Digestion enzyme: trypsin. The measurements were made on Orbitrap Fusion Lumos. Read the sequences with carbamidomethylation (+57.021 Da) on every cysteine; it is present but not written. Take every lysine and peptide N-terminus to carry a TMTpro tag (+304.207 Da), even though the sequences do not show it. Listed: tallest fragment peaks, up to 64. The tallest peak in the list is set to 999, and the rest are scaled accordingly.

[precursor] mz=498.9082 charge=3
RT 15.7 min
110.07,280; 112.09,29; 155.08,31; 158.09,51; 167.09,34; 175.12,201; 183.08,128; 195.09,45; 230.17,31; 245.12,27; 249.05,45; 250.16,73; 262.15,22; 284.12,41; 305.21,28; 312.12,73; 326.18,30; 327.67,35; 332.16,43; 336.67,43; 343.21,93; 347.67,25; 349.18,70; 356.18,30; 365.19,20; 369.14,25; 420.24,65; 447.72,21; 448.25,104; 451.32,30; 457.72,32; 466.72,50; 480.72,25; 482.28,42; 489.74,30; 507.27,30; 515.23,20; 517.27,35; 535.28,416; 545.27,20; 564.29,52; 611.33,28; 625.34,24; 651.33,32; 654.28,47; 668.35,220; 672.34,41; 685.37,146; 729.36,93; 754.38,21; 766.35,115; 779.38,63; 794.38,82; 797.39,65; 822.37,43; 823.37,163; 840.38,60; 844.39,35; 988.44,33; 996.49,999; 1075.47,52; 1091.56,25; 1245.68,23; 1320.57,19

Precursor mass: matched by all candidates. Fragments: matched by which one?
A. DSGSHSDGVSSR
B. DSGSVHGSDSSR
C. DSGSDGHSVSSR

C: DSGSDGHSVSSR.

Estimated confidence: very strong, 99%
Annotation: Imm-H at 110.07, Imm-R-NH3 at 112.09, y1-NH3+ at 158.09, internal GH-CO at 167.09, y1+ at 175.12, internal GH at 195.09, y2-NH3+ at 245.12, y2+ at 262.15, cleaved tag at 305.21, y6-H2O++ at 327.67, y3-NH3+ at 332.16, y6++ at 336.67, y3+ at 349.18, y7-H2O++ at 356.18, y7++ at 365.19, b1+ at 420.24, y4+ at 448.25, b7++ at 480.72, b2+ at 507.27, b8-H2O++ at 515.23, y5-H2O+ at 517.27, y5+ at 535.28, b3+ at 564.29, b4+ at 651.33, y6+ at 672.34, y7+ at 729.36, b5+ at 766.35, b6+ at 823.37, y8+ at 844.39, y10+ at 988.44, y11+ at 1075.47